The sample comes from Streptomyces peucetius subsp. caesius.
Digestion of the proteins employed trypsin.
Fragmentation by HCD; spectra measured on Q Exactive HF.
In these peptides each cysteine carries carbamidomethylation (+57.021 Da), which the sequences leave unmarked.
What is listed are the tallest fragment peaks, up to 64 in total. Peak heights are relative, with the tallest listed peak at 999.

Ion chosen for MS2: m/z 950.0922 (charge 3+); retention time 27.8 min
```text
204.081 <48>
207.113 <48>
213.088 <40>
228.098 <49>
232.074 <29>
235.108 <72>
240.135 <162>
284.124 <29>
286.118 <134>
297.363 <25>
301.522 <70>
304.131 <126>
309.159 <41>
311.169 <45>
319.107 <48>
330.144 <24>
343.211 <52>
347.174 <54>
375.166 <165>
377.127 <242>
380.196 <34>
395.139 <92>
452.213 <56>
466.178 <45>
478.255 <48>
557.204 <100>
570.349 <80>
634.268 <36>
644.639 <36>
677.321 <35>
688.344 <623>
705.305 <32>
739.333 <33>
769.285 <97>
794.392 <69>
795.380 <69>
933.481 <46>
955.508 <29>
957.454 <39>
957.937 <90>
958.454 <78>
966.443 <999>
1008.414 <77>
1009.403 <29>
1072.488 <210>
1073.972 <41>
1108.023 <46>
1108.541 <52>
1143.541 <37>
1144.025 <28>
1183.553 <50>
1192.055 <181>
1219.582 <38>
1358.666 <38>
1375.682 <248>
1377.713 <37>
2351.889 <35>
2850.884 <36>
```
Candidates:
#1 FSCAPAAPDPSCPDGPHEAGAGEARPAR (0.90)
PTMs: only the fixed ones
Chemical formula: C118H178N38O41S2
Theoretical neutral mass: 2847.2453 Da
Bonds covered: 12 of 27
Measured neutral mass: 2847.255 Da
Residues the ladder does not order: F1-S2, P8-D9, P10-C12, P13-D14, G15-E18, A19-E23, A24-R25, P26-R28
Identified fragments: 204.081 internal CA-CO, 207.113 a2, 213.088 internal PD, 232.074 internal CA, 235.108 b2, 240.135 internal APA, 284.124 internal APD, 319.107 internal SCA, 343.211 y3, 377.127 b3-H2O, 395.139 b3, 452.213 internal PAAPD, 466.178 b4, 478.255 y10^2+, 557.204 internal PDPSC, 570.349 y5, 634.268 b6, 688.344 y14^2+, 705.305 b7, 794.392 y16^2+, 955.508 y10, 957.454 y19-H2O^2+, 957.937 y19-NH3^2+, 966.443 y19^2+, 1072.488 y21^2+, 1108.023 y22^2+, 1143.541 y23^2+, 1183.553 y24-NH3^2+, 1192.055 y24^2+, 1358.666 y14-NH3, 1375.682 y14